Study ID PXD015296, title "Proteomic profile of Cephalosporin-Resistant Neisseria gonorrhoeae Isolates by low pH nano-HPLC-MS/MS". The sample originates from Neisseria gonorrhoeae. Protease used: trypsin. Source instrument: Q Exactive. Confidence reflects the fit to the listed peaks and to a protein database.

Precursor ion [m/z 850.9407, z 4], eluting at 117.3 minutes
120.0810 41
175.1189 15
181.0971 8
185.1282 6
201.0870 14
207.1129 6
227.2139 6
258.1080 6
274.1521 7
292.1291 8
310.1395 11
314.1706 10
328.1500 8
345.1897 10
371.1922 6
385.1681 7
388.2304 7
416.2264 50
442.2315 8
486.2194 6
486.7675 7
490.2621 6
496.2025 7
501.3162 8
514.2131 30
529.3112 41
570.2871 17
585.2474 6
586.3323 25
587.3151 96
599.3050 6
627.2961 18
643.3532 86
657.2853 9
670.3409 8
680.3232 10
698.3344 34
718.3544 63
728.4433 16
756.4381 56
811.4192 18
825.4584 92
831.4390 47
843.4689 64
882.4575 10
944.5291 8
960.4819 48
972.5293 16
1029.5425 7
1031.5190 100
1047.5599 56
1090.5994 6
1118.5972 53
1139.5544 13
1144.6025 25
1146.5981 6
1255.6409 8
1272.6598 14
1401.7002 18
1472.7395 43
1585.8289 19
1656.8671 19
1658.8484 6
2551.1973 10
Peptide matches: {"(itraq4)-EAALGGLSFGAPTEGEIAIAEQIAEIMPSVER": 0.99}
Calculated monoisotopic mass: 3399.7354 Da; Mass error: -0.5 ppm; Share of listed intensity explained: 87%; Bonds covered: 23 of 31; Protein's organism: Neisseria gonorrhoeae
Annotated peaks:
120.0810 41 imm(F)
175.1189 15 y1
181.0971 8 n/a
185.1282 6 int. AL
201.0870 14 int. AE
207.1129 6 n/a
227.2139 6 n/a
258.1080 6 int. EQ
274.1521 7 b1
292.1291 8 int. SFG
310.1395 11 int. PTE-H2O
314.1706 10 int. EIA
328.1500 8 int. PTE
345.1897 10 b2
371.1922 6 int. EQI
385.1681 7 n/a
388.2304 7 a3
416.2264 50 b3
442.2315 8 int. IAEQ
486.2194 6 n/a
486.7675 7 n/a
490.2621 6 y4
496.2025 7 n/a
501.3162 8 a4
514.2131 30 int. PTEGE
529.3112 41 b4
570.2871 17 y5-NH3
585.2474 6 n/a
586.3323 25 b5
587.3151 96 y5
599.3050 6 n/a
627.2961 18 int. PTEGEI
643.3532 86 b6
657.2853 9 n/a
670.3409 8 n/a
680.3232 10 n/a
698.3344 34 n/a
718.3544 63 y6
728.4433 16 a7
756.4381 56 b7
811.4192 18 n/a
825.4584 92 b8-H2O
831.4390 47 y7
843.4689 64 b8
882.4575 10 n/a
944.5291 8 n/a
960.4819 48 y8
972.5293 16 b9-H2O
1029.5425 7 b10-H2O
1031.5190 100 y9
1047.5599 56 b10
1090.5994 6 a11
1118.5972 53 b11
1139.5544 13 n/a
1144.6025 25 y10
1146.5981 6 n/a
1255.6409 8 y11-NH3
1272.6598 14 y11
1401.7002 18 y12
1472.7395 43 y13
1585.8289 19 y14
1656.8671 19 y15
1658.8484 6 n/a
2551.1973 10 n/a